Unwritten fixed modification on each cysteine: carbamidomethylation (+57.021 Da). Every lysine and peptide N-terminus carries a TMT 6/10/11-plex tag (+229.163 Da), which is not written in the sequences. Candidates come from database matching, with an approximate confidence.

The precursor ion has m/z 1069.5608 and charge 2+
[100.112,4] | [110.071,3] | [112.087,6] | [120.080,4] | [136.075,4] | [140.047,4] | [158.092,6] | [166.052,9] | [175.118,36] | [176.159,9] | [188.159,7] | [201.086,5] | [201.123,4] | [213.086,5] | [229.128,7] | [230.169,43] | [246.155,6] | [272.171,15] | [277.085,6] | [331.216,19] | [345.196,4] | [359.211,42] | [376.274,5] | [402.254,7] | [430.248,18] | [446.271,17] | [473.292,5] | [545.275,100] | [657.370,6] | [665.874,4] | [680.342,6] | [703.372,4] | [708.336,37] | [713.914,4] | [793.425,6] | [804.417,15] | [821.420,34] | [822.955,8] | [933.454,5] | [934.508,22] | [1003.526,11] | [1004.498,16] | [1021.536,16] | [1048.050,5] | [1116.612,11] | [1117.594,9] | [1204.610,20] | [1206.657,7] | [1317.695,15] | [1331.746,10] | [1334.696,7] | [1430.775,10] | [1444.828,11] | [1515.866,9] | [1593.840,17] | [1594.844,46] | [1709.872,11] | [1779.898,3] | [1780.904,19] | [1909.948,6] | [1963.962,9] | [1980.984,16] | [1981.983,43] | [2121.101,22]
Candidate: EADYLLSLAETQESIAR
ID confidence: 99%
Modified residues: only the fixed ones | Elemental formula: C90[13C]4H153N22[15N]O33 | Share of listed intensity explained: 63% | Backbone bonds with an ion: 14 of 16 | Species: Nematostella vectensis | Measured neutral mass: 2137.107 Da | Residues the ladder does not order: Q12-E13, S14-I15
Fragment matches:
b(3) 545.275
tag ion 230.169
b(1) 359.211
b(4) 708.336
y(1) 175.118
b(5) 821.420
b(6) 934.508
y(11) 1204.610
a(1) 331.216
b(2) 430.248
y(4) 446.271
y(14) 1593.840
b(7) 1021.536
y(9) 1004.498
y(7) 804.417
y(12) 1317.695
b(7)-18 1003.526
b(8)-18 1116.612
y(13) 1430.775
a(2) 402.254
y(2)-17 229.128
b(10) 1334.696
a(4) 680.342
y(2) 246.155
a(5) 793.425
y(1)-17 158.092
immonium R-17 112.087
y(8) 933.454
AE internal 201.086
immonium Y 136.075
y(6) 703.372
LS internal 201.123

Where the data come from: Source organism: Nematostella vectensis. Proteolysis: trypsin. The instrument used was Q Exactive.